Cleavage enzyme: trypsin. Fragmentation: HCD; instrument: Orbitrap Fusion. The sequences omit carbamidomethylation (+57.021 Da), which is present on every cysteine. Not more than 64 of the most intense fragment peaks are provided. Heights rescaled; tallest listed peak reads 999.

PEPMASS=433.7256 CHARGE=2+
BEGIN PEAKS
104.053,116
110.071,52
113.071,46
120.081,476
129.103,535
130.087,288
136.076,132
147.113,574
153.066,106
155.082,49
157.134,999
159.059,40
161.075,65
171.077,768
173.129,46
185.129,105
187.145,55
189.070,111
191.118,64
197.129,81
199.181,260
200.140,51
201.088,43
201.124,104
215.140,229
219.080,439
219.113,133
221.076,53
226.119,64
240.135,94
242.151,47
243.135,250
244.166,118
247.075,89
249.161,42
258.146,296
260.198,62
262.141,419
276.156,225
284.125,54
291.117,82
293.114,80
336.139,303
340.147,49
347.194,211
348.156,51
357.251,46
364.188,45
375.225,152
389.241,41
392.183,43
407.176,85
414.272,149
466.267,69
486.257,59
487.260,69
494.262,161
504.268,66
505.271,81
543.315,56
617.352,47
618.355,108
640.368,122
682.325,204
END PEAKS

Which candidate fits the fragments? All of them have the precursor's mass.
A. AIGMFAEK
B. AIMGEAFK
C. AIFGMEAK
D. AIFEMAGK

A; AIGMFAEK.

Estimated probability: 99%
Labelled peaks: Imm-M at 104.053, Imm-F at 120.081, y1-H2O at 129.103, y1-NH3 at 130.087, y1 at 147.113, a2 at 157.134, b2 at 185.129, b3 at 242.151, y2-H2O at 258.146, y2 at 276.156, internal-GMF at 336.139, y3 at 347.194, internal-FAE at 348.156, internal-GMFA at 407.176, y4 at 494.262, y6 at 682.325